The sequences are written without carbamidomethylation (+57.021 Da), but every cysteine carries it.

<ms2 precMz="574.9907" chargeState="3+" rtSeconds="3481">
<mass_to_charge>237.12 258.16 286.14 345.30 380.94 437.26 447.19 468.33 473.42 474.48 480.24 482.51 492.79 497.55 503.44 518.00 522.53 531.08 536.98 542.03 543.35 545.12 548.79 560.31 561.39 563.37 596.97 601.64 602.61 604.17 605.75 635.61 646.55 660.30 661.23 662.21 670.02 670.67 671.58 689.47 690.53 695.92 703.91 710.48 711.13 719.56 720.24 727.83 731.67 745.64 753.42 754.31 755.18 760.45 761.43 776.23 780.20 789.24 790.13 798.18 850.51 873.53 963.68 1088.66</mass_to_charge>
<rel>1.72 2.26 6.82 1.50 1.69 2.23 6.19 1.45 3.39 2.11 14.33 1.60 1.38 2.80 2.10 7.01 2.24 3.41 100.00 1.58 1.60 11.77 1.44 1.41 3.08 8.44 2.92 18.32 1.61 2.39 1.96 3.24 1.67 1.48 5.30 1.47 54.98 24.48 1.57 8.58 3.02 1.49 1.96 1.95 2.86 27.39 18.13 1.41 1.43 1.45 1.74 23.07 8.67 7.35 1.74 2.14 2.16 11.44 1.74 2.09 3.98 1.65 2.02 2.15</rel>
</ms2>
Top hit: DGLVHISQLASERVAK (confidence 0.99)
Mods: none; Elemental formula: C74H127N23O24; Precursor error: +4.5 ppm; Matched intensity: 63%; Bonds covered: 12 of 15; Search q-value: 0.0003; Organism: Rhizobium leguminosarum; Neutral mass: 1721.950 Da
Annotated peaks:
a3 258.16
b3 286.14
y8++ 437.26
y4 473.42
y13+++ 480.24
y15+++ 536.98
y10++ 545.12
b11++ 561.39
y11++ 601.64
y12++ 670.02
y6 689.47
y6 isotope 690.53
y13++ 719.56
y7 760.45
y7 isotope 761.43
y14++ 776.23
b15++ 789.24
b8 850.51
y8 873.53
b9 963.68
y10 1088.66

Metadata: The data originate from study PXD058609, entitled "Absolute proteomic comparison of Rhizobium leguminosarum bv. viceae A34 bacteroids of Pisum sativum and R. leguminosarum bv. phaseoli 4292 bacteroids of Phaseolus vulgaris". Conditions of this sample: material: root nodule bacteroids. The proteins underwent trypsin digestion. MS/MS on LTQ Orbitrap, fragmentation by CID. Expect fragment mass errors of up to 0.5 m/z.